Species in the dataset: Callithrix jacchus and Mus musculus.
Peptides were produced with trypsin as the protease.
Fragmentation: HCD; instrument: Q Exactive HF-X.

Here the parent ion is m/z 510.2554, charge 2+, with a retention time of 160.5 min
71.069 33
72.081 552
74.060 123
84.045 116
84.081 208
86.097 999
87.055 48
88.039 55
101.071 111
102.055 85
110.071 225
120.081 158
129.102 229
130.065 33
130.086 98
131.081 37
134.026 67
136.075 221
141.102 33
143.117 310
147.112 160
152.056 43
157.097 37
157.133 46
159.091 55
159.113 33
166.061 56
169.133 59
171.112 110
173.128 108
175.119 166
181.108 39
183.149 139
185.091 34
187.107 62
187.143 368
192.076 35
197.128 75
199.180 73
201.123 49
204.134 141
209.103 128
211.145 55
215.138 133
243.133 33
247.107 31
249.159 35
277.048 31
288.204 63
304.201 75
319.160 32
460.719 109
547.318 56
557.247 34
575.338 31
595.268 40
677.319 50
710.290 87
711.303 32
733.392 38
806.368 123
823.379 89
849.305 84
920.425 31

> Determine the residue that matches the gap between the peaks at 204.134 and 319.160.
The peaks are 115.026 apart, matching aspartate (D) with residue mass 115.027.

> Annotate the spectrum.
72.081 -> immonium V; 84.045 -> immonium E-H2O; 84.081 -> immonium K-NH3; 86.097 -> immonium L/I; 88.039 -> immonium D; 102.055 -> immonium E; 120.081 -> immonium F; 129.102 -> y1-H2O; 130.086 -> y1-NH3; 147.112 -> y1; 169.133 -> a2; 187.107 -> y2-NH3; 197.128 -> b2; 204.134 -> y2; 319.160 -> y3; 460.719 -> y8++; 595.268 -> y5; 710.290 -> y6; 823.379 -> y7; 920.425 -> y8

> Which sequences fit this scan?
VPLDEFDGK
Certainty: 99%
Not ruled out: n/a